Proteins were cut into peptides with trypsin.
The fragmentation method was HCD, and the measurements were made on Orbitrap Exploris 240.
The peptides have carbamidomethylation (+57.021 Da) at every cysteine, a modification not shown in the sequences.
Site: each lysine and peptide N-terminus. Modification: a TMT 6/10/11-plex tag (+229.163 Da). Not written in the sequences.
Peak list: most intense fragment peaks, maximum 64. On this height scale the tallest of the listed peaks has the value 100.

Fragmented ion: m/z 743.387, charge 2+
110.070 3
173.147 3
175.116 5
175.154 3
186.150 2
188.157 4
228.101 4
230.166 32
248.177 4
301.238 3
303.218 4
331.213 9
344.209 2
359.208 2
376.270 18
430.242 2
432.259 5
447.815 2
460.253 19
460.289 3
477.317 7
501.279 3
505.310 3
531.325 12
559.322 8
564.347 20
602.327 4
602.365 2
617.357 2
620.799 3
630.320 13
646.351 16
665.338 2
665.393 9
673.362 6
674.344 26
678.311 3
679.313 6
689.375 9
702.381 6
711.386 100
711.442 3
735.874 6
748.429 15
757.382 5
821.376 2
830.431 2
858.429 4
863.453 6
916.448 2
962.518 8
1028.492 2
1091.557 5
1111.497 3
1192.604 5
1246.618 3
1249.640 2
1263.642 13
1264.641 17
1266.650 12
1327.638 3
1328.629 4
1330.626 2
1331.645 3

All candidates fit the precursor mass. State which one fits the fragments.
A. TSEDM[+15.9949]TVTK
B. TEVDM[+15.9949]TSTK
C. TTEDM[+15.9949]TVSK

The answer is B. b and y ions matched: 3 for A, 9 for B and 3 for C.

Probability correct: 0.99
Annotation: 376.270 y1 | 477.317 y2 | 564.347 y3 | 665.393 y4 | 331.213 b1 | 460.253 b2 | 559.322 b3 | 674.344 b4 | 821.376 b5 | 460.289 y2-NH3 | 748.429 y5-CH4SO | 863.453 y6-CH4SO | 962.518 y7-CH4SO | 1091.557 y8-CH4SO | 757.382 b5-CH4SO | 858.429 b6-CH4SO | 303.218 a1 | 432.259 a2 | 531.325 a3 | 646.351 a4 | 711.386 prec-CH4SO 2+ | 230.166 intact tag